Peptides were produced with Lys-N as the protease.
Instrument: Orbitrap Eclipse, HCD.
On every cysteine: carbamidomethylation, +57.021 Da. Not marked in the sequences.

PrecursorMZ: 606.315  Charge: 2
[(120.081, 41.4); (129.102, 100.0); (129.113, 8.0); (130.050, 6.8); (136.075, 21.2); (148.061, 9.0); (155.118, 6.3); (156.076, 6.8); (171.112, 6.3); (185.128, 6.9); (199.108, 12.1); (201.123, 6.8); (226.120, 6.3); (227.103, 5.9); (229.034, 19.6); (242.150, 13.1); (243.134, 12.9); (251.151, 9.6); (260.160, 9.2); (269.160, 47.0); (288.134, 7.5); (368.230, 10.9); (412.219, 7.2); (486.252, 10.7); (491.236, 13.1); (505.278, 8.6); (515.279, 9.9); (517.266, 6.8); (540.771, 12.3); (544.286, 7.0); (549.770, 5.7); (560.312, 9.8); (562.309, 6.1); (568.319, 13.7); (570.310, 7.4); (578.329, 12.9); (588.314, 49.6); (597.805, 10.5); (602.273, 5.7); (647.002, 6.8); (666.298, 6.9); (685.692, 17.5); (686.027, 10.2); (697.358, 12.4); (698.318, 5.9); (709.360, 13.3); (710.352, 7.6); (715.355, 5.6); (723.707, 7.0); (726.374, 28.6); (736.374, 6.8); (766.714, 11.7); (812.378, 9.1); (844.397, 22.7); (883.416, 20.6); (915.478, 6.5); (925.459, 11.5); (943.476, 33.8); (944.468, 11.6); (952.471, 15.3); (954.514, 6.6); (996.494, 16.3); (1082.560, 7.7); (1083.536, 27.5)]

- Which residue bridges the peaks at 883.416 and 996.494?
  Here the gap is 113.078, a match for leucine or isoleucine (L/I) with its residue mass of 113.084.

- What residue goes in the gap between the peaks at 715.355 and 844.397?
  A residue mass of 129.043, that of glutamate (E), matches the observed gap of 129.042.

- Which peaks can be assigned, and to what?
  269.16 is y2, 368.23 is y3, 568.32 is y5, 697.36 is y6, 812.38 is y7, 883.42 is y8, 996.49 is y9, 1083.54 is y10, 515.28 is b5, 715.36 is b7, 844.40 is b8, 943.48 is b9, 540.77 is b10^2, 251.15 is y2-H2O, 199.11 is b2-NH3, 925.46 is b9-H2O, 915.48 is a9, 597.81 is precursor-NH3^2

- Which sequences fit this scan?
  KSLADEAEVHL (99%)

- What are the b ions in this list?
  b5, b7, b8, b9 and b10.

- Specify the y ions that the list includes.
  y2, y3, y5, y6, y7, y8, y9 and y10.